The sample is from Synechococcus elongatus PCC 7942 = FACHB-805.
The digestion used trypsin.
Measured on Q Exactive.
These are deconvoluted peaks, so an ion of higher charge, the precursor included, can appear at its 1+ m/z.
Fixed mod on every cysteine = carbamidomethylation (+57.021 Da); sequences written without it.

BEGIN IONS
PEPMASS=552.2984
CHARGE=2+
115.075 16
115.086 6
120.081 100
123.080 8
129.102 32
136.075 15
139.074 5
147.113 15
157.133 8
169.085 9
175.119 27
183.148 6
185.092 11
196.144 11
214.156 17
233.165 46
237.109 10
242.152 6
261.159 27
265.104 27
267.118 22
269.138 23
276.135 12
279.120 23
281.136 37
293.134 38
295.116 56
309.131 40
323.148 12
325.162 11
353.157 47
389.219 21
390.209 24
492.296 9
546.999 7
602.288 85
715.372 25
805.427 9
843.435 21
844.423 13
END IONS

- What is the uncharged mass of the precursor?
  The expression (m/z − 1.00728) × 2 evaluates to 1102.582 Da.

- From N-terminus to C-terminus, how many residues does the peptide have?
  Residues: 9.

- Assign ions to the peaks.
  imm(F) (120.081), y1 (175.119), QL-CO internal (214.156), a2 (233.165), QL internal (242.152), b2 (261.159), FQ internal (276.135), y5-NH3²⁺ (293.134), b3 (389.219), y3 (390.209), y5 (602.288), y6 (715.372), y7 (843.435)

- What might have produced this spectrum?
  LFQLPDNTR (firm)

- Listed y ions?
  y1, y3, y5, y6 and y7.

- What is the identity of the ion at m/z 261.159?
  The ion b2 accounts for m/z 261.159: the first 2 residues (LF), charge 1+.

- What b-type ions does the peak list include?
  b2 and b3.